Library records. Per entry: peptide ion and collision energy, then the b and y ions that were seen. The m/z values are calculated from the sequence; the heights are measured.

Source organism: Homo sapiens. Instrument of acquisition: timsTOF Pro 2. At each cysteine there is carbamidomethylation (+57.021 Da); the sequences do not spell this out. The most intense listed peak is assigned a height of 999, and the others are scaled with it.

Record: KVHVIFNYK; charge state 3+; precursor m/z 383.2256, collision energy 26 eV
310.176 999 y_2
365.230 437 b_3
424.219 801 y_3
460.753 226 y_7++
464.298 688 b_4
571.287 999 y_4
577.382 178 b_5
684.372 198 y_5
783.440 97 y_6
838.493 154 b_7

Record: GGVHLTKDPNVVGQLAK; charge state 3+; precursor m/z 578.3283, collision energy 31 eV
351.178 281 b_4
404.719 376 b_8++
453.246 404 b_9++
459.293 62 y_4
463.277 326 y_9++
464.262 253 b_5
510.267 253 b_10++
516.314 999 y_5
559.801 56 b_11++
565.309 191 b_6
609.336 281 b_12++
615.382 359 y_6
635.362 309 y_12++
637.846 135 b_13++
691.904 157 y_13++
693.404 298 b_7
714.451 157 y_7
758.418 483 b_15++
808.431 348 b_8
828.494 112 y_8
905.484 56 b_9
925.547 168 y_9
1019.527 180 b_10
1040.573 180 y_10
1269.716 331 y_12
1274.685 241 b_13

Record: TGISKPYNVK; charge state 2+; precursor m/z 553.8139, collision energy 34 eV
272.160 532 b_3
359.193 458 b_4
360.224 211 y_3
487.287 806 b_5
523.287 806 y_4
620.340 999 y_5
748.435 541 y_6
835.467 358 y_7
948.551 211 y_8
1005.573 101 y_9

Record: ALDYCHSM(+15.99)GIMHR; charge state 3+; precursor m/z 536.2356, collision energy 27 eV
300.155 911 b_3
443.218 999 y_3
556.302 338 y_4
572.744 735 y_9++
613.324 147 y_5
711.789 500 y_11++
847.391 191 y_7
1164.481 838 b_10

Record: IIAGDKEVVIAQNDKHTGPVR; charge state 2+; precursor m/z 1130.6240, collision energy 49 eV
371.240 163 y_3
529.309 205 y_5
666.368 390 y_6
727.398 305 b_7
794.463 361 y_7
826.467 326 b_8
925.535 71 b_9
1038.619 78 b_10
1151.592 999 y_10
1466.785 85 b_14

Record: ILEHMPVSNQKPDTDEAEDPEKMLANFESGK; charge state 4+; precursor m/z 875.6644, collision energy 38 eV
493.277 542 b_4
562.792 203 y_10++
675.840 542 y_12++
752.357 186 y_7
907.471 186 b_8
953.454 999 b_17++
1005.952 457 y_18++
1021.514 440 b_9
1253.620 423 y_11
1277.667 593 b_11

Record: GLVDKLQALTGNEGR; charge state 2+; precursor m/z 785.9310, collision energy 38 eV
361.183 337 y_3
513.303 614 b_5
532.247 951 y_5
626.387 397 b_6
633.295 481 y_6
746.379 325 y_7
754.446 265 b_7
817.416 445 y_8
938.567 554 b_9
945.475 144 y_9
1058.559 999 y_10
1096.636 265 b_11
1210.679 349 b_12

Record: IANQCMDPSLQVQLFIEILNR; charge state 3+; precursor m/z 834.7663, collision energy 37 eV
402.246 326 y_3
427.230 438 b_4
515.330 612 y_4
622.872 816 y_10++
644.373 336 y_5
718.301 235 b_6
757.457 999 y_6
833.328 102 b_7
835.485 479 y_14++
904.525 510 y_7
1017.609 540 y_8
1130.497 224 b_10
1244.736 245 y_10
1372.795 245 y_11

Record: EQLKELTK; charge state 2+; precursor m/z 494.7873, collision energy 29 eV
248.160 444 y_2
258.108 936 b_2
361.245 230 y_3
371.193 404 b_3
490.287 999 y_4
499.287 278 b_4
618.382 491 y_5
628.330 428 b_5
731.466 595 y_6
741.414 396 b_6
842.462 254 b_7

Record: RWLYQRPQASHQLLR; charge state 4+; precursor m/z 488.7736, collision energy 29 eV
343.188 513 b_2
456.272 580 b_3
529.346 338 y_4
564.807 999 b_8++
603.347 283 y_10++
619.335 270 b_4
643.841 621 b_10++
666.405 351 y_5
712.371 635 b_11++
753.437 310 y_6
824.474 338 y_7
952.532 135 y_8